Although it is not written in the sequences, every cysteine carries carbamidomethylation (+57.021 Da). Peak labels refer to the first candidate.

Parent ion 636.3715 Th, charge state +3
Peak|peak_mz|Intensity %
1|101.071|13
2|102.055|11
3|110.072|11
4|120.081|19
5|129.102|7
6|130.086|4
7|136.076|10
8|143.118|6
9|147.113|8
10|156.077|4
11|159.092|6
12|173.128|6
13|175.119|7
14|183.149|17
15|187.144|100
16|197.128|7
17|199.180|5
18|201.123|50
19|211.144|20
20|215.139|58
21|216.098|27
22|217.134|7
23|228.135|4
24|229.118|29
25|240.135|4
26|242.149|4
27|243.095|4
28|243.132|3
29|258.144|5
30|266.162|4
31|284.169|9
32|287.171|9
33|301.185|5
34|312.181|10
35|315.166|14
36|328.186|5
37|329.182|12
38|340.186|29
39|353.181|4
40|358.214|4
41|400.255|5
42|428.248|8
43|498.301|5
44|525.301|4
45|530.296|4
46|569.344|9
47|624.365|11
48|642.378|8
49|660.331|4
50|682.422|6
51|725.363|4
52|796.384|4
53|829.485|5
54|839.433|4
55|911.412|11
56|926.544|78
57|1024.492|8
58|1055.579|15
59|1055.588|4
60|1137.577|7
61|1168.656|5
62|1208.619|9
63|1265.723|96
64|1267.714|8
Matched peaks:
147.11: y1 +K
284.17: y2 +H
498.30: y4 +TL
569.34: y5 +A
682.42: y6 +L
829.49: y7 +F
926.54: y8 +P
1055.59: y9 +E
1168.66: y10 +L
1265.72: y11 +P
215.14: b2 +TL
642.38: b7
129.10: y1-H2O
130.09: y1-NH3
266.16: y2-H2O
197.13: b2-H2O
525.30: b6-H2O
624.37: b7-H2O
187.14: a2
173.13: int LS-CO
183.15: int PL-CO
201.12: int LS
211.14: int PL
216.10: int SGA
228.14: int GAV
240.14: int LSG-H2O
243.13: int LE
258.14: int LSG
315.17: int SGAV
329.18: int LSGA
340.19: int PLE
358.21: int PFL
530.30: int PFLAT
102.06: imm E
110.07: imm H
120.08: imm F
Candidate: TLLSGAVPLEPFLATLHK
Certainty: 99%
Elemental formula: C90H147N21O24 | Calculated monoisotopic mass: 1906.0928 Da | Backbone bonds with an ion: 11 of 17 | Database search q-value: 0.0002 | Protein: Integrator complex subunit 9 (ints9, Q08BB6) | Position in protein: 583-600 | Precursor neutral mass: 1906.093 Da | Residues whose order the peaks leave open: T1-L2, L3-V7, T15-L16

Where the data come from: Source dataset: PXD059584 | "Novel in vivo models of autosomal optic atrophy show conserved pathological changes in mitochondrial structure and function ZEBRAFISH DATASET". The sample was sourced from Danio rerio. Proteolytic enzyme: trypsin. MS/MS acquired on Q Exactive. Processing: isotope clusters collapsed and converted to charge 1; other peaks left as measured.